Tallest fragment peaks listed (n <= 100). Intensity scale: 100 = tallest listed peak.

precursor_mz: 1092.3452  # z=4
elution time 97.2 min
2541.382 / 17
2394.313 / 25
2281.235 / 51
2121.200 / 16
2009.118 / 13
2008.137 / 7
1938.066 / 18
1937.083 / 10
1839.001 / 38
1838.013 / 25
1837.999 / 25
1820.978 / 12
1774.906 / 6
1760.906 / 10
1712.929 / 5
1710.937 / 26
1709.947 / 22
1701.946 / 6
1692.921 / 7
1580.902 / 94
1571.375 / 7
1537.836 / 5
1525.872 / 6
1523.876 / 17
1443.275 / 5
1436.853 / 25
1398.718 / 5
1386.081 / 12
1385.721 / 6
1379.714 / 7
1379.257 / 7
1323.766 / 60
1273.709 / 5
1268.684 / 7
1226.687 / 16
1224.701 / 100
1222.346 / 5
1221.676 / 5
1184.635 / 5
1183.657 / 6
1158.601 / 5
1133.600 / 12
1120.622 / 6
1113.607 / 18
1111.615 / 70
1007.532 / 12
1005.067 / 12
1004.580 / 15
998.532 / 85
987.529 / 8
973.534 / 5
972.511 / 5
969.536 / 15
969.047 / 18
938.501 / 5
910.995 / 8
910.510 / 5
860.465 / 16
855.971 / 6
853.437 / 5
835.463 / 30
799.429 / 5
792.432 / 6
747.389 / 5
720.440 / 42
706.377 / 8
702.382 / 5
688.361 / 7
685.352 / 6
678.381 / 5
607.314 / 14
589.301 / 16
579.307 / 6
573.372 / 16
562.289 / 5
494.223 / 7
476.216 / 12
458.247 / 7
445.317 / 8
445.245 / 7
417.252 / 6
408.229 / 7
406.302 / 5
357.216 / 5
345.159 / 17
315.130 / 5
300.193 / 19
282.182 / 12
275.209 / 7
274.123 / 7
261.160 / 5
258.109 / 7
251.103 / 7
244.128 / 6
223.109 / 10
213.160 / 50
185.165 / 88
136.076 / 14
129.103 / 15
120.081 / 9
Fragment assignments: y11 (1224.701), y15 (1580.902), a2 (185.165), y9 (998.532), y10 (1111.615), y12 (1323.766), y21 (2281.235), b2 (213.160), y7 (720.440), y17 13C (1839.001), y8 (835.463), y16 13C (1710.937), y17 (1837.999), y22 (2394.313), y13 (1436.853), y16 (1709.947), b3 (300.193), y18 2+ (969.047), b10 (1113.607), internal-C(+57.02)LA (345.159), y23 (2541.382), y14 (1523.876), y6 (573.372), b11 (1226.687), b6-H2O (589.301), y20 (2121.200), y1-H2O (129.103), immonium Y (136.076), b6 (607.314), b3-H2O (282.182), y17-NH3 (1820.978), y18 (1937.083), internal-SY-CO (223.109), immonium F (120.081), b7 (706.377), y17-NH3 2+ (910.995), y4 (445.317), y16-NH3 (1692.921), y2 (275.209), internal-SY (251.103), internal-QE (258.109), b4-H2O (445.245), internal-LFF (408.229), internal-LC(+57.02) (274.123), b7-H2O (688.361), internal-LC(+57.02)LA (458.247), internal-SGV (244.128), internal-GVLF (417.252), y17-H2O 2+ (910.510), internal-LF (261.160), a7 (678.381), internal-SGVL (357.216), internal-QEG (315.130)
Candidate: LVSYSGVLFFLKQQSQFLC(+57.02)LAVQEGSLVLLYDFGAGLKK, 99%
PTMs: carbamidomethylation on C19
Molecular formula: C206H321N47O55S
Precursor mass error: +0.7 ppm
Explained intensity: 77%
Bond coverage: 25 of 38
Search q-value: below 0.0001
From protein: Laminin subunit alpha-5 (LAMA5, O15230)
Precursor neutral mass: 4365.352 Da
Residues whose order the peaks leave open: L1-V2, Y4-G6, L8-F10, K12-Q16, L20-A21, G34-A35, G36-L37

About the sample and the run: The sample under study is from Homo sapiens. Conditions of this sample: material: laser-microdissected glomeruli (FFPE kidney biopsy). Protein cleavage by trypsin.